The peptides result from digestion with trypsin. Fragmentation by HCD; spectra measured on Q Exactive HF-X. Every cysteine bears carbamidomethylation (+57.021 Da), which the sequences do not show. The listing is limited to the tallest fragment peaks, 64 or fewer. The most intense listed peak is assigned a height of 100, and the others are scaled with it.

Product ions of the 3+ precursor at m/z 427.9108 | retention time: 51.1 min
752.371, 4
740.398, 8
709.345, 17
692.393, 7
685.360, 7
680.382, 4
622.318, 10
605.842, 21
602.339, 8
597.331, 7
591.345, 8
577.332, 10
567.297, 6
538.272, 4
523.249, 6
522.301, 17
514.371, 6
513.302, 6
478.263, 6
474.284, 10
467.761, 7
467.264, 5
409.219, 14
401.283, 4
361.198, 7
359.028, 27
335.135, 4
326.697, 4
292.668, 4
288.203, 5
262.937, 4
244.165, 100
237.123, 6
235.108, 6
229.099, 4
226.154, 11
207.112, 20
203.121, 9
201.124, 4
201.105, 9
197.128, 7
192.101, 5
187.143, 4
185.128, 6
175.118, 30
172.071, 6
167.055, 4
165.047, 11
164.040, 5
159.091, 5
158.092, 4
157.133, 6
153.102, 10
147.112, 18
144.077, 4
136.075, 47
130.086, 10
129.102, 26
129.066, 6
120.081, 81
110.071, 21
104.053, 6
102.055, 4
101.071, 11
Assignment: AGQRPGIQIWR
Probability correct: 0.99
Could also be: none close
Modifications: none | Share of listed intensity explained: 18% | Bonds covered: 8 of 10 | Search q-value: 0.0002 | Precursor neutral mass: 1280.711 Da
Peak annotations: 175.118 [y(1)], 605.842 [y(10)^2+], 101.071 [a(2)], 577.332 [y(9)^2+], 474.284 [y(3)], 602.339 [y(4)], 361.198 [y(2)], 597.331 [y(10)-17^2+], 129.066 [b(2)], 567.297 [b(6)], 513.302 [y(8)^2+], 159.091 [immonium W], 158.092 [y(1)-17], 680.382 [b(7)]